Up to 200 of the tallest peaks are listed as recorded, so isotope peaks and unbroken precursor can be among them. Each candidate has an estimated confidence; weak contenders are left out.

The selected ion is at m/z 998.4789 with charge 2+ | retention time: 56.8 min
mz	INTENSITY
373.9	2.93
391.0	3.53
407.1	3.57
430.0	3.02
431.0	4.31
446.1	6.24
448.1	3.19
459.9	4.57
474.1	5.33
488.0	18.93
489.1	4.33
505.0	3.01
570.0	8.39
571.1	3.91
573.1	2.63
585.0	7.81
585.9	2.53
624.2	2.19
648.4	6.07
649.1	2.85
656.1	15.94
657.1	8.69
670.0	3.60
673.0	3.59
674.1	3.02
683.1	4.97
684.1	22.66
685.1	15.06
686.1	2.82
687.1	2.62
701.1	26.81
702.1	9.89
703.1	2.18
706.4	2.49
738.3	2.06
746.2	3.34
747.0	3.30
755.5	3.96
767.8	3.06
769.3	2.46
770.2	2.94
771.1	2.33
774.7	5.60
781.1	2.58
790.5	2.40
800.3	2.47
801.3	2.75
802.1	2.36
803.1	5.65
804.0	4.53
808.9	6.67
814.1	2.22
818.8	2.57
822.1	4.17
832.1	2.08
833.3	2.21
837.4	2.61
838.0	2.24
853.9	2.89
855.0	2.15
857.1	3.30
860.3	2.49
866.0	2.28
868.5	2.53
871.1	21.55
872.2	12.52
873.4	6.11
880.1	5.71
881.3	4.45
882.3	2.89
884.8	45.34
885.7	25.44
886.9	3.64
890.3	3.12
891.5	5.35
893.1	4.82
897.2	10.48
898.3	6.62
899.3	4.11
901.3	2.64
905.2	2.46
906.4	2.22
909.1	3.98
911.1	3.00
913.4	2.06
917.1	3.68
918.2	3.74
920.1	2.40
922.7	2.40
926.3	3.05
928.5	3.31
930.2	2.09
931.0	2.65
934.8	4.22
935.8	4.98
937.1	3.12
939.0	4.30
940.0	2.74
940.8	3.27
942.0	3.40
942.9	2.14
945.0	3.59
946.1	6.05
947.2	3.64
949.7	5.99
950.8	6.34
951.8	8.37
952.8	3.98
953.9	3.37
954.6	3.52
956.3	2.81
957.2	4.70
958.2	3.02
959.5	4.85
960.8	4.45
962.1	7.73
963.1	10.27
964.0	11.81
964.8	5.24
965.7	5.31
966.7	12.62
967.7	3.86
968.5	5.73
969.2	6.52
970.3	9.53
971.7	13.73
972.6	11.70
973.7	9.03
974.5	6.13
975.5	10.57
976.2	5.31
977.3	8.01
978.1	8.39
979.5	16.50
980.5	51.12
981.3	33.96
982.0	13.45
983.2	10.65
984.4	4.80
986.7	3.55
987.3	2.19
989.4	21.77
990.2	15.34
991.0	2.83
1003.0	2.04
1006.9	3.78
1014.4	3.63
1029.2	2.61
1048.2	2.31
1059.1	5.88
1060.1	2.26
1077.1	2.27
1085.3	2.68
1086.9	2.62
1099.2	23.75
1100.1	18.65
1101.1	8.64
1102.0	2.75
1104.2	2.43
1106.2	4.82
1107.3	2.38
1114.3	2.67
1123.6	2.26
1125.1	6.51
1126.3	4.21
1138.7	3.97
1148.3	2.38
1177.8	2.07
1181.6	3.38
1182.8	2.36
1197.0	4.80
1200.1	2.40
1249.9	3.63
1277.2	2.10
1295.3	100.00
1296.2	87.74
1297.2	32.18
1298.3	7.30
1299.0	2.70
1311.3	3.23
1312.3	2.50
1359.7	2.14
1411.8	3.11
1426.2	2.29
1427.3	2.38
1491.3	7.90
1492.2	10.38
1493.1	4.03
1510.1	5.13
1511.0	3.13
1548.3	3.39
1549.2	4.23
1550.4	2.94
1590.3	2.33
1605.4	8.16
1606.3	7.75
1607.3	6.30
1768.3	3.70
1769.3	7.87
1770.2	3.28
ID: QVYGGPVPVVEGEDYTMR
Confidence in the match: near certain
Chemical formula: C88H134N22O29S | Error: +1.2 ppm | Explained intensity: 36% | Cleavages seen: 9 of 17 | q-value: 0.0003 | Residues whose order the peaks leave open: Q1-V2, P6-V7, P8-V9, V10-E11, Y15-R18
Labelled peaks:
570.0,y4
685.1,y5
814.1,y6
871.1,y7
1099.2,y9
1295.3,y11
884.8,y16++
391.0,b3
505.0,b5
701.1,b7
897.2,b9
373.9,b3-NH3
430.0,b4-H2O
431.0,b4-NH3
488.0,b5-NH3
585.0,b6-NH3
683.1,b7-H2O
684.1,b7-NH3
781.1,b8-NH3
770.2,a8
989.4,precursor-H2O++
489.1,b5-NH3 M+1
571.1,y4 M+1
585.9,b6-NH3 M+1
686.1,y5 M+1
702.1,b7 M+1
872.2,y7 M+1
898.3,b9 M+1
1100.1,y9 M+1
1296.2,y11 M+1

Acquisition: The proteins were cleaved with trypsin. The technique used to fragment the peptides was CID. MS2 resolution: low (0.5 m/z tolerance).